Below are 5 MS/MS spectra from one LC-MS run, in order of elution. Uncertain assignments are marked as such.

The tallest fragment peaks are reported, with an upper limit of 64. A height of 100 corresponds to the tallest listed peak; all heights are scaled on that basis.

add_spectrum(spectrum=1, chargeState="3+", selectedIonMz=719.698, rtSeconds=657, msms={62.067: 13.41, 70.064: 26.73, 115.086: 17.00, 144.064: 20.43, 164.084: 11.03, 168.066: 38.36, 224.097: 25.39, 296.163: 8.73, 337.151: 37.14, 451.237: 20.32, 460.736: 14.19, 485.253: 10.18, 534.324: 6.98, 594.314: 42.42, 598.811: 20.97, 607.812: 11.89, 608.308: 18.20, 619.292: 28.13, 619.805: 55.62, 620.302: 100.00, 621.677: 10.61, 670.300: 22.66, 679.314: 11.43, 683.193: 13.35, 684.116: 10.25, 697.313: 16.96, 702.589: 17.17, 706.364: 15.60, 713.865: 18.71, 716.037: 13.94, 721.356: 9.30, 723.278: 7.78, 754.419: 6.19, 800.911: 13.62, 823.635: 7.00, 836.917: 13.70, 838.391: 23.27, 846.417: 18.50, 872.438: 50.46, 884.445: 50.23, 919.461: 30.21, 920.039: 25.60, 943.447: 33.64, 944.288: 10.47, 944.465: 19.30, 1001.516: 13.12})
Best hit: GPSSRPLSHPPTPNASQPSSR
Chance of being right: 0.60
Neutral mass: 2156.072 Da
Fragment annotation: 619.805 -> y12^2, 943.447 -> y9, 919.461 -> b9, 70.064 -> immonium P, 224.097 -> b3-H2O, 598.811 -> b12-H2O^2, 451.237 -> b9-H2O^2, 846.417 -> y8, 836.917 -> y16^2, 607.812 -> b12^2, 485.253 -> b5

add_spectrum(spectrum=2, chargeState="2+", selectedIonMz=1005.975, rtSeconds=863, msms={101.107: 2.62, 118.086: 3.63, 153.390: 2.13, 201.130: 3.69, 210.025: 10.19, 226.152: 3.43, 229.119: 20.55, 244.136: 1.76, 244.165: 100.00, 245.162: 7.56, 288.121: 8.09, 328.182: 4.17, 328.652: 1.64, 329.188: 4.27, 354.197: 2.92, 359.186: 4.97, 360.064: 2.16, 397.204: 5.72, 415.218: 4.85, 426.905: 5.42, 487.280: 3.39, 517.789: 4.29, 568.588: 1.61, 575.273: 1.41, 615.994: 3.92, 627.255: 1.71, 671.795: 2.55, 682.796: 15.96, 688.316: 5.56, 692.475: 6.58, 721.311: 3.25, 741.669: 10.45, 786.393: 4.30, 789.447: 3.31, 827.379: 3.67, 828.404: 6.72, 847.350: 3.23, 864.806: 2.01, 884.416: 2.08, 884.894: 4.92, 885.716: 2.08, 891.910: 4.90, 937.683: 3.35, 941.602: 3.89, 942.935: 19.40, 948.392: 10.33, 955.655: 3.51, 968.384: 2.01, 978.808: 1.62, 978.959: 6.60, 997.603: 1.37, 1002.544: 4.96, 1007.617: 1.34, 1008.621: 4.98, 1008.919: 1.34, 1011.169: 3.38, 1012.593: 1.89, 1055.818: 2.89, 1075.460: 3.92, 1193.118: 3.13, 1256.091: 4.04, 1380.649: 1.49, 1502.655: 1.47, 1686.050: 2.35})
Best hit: DIVSTDAEFDESSKKDPK
Chance of being right: 0.90
Neutral mass: 2009.935 Da
Fragment annotation: 244.165 -> y2, 229.119 -> b2, 397.204 -> b4-H2O, 359.186 -> y3, 891.910 -> y16^2, 415.218 -> b4, 328.182 -> b3, 1075.460 -> b10-H2O, 226.152 -> y2-H2O, 487.280 -> y4, 789.447 -> y7, 101.107 -> immonium K, 884.416 -> b16^2, 1380.649 -> y12

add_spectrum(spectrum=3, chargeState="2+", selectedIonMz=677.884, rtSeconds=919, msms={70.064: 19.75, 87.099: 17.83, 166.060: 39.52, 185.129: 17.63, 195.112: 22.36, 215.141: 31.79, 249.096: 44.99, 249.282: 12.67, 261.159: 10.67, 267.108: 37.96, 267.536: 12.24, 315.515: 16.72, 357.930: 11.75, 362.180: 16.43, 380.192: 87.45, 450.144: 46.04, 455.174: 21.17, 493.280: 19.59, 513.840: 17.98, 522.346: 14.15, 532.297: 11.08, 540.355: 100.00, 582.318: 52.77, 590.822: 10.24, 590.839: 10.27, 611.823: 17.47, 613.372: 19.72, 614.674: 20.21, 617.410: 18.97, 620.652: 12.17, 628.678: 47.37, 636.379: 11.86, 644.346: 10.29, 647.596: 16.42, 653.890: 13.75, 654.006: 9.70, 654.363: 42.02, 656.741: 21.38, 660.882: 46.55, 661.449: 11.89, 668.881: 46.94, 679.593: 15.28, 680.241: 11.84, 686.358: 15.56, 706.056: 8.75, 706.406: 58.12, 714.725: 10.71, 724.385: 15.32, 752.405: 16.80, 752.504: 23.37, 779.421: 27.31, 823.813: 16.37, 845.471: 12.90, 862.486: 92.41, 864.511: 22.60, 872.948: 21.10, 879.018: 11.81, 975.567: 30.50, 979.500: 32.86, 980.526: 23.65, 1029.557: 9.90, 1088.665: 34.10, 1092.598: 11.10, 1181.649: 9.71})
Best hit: EHIIGVFGAQKR
Chance of being right: 0.99
Neutral mass: 1353.753 Da
Fragment annotation: 862.486 -> y8, 380.192 -> b3, 706.406 -> y6, 582.318 -> b11-NH3^2, 668.881 -> p-H2O^2, 249.096 -> b2-H2O, 267.108 -> b2, 1088.665 -> y10, 975.567 -> y9, 613.372 -> y11^2, 493.280 -> b4, 362.180 -> b3-H2O, 845.471 -> y8-NH3, 532.297 -> b5-H2O, 590.822 -> b11^2

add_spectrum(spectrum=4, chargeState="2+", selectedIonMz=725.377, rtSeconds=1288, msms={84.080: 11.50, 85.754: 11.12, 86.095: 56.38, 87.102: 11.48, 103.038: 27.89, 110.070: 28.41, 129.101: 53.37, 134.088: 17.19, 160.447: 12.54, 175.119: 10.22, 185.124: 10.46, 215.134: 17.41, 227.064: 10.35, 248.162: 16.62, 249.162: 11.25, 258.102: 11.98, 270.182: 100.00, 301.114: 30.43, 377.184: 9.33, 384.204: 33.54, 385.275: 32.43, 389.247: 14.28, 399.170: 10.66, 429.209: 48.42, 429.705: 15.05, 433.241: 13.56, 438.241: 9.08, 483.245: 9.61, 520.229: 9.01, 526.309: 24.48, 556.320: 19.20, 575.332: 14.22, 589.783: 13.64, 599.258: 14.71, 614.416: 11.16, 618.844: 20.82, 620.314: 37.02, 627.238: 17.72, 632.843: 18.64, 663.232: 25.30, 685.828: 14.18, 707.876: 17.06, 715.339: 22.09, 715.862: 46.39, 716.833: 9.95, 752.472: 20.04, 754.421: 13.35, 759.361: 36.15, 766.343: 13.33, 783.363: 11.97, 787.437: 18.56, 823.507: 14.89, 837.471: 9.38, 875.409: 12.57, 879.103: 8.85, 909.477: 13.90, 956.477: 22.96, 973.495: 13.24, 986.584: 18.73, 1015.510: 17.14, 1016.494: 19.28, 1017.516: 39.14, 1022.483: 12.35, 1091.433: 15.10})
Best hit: GQDYYALLHITR
Chance of being right: 0.99
Neutral mass: 1448.739 Da
Fragment annotation: 86.095 -> immonium L/I, 301.114 -> b3, 110.070 -> immonium H, 526.309 -> y4, 752.472 -> y6, 986.584 -> y8, 632.843 -> y10^2, 627.238 -> b5, 823.507 -> y7, 389.247 -> y3, 575.332 -> y9^2, 175.119 -> y1

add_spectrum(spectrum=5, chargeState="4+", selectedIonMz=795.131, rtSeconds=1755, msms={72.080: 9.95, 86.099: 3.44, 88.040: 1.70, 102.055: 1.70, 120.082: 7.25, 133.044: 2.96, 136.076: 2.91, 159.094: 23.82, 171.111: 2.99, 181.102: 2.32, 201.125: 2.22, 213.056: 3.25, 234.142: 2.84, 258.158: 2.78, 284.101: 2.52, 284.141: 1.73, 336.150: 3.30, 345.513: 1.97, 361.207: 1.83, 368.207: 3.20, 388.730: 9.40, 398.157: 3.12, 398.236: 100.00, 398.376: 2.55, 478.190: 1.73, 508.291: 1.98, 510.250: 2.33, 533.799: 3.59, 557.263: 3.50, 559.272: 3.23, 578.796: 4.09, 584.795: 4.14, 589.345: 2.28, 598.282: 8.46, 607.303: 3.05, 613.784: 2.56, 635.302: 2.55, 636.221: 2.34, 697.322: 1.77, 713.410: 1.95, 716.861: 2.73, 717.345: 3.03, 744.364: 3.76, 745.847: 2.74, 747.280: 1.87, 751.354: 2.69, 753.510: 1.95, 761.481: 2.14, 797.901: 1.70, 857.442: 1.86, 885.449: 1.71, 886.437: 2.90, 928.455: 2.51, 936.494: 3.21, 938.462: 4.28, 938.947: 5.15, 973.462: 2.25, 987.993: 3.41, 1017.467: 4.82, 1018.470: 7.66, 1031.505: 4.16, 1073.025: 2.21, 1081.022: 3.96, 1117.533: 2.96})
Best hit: KLHEGGLSNFEGYSLENWVC(cam)LAYFESK
Chance of being right: 0.90
Neutral mass: 3176.495 Da
Fragment annotation: 159.094 -> immonium W, 72.080 -> immonium V, 598.282 -> b11-NH3^2, 120.082 -> immonium F, 1017.467 -> y8, 938.462 -> b17^2, 1031.505 -> b18^2, 1081.022 -> b19^2, 744.364 -> y6, 86.099 -> immonium L/I, 559.272 -> int. WVC(cam)L, 936.494 -> b9, 368.207 -> b7^2, 133.044 -> immonium C(cam), 136.076 -> immonium Y, 234.142 -> y2, 716.861 -> b13^2, 751.354 -> b14-H2O^2, 510.250 -> y4, 508.291 -> b4, 857.442 -> y7, 102.055 -> immonium E

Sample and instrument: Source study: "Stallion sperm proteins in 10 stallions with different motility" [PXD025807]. organism=Equus caballus. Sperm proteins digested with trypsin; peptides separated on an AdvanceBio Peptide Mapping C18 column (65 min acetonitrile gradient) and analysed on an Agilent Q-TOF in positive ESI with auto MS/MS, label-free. Sample conditions: material: spermatozoa; method: reversed-phase UHPLC, positive ESI, Q-TOF, auto MS/MS, label-free. The peptides come from proteins digested with trypsin. The method of fragmentation was CID.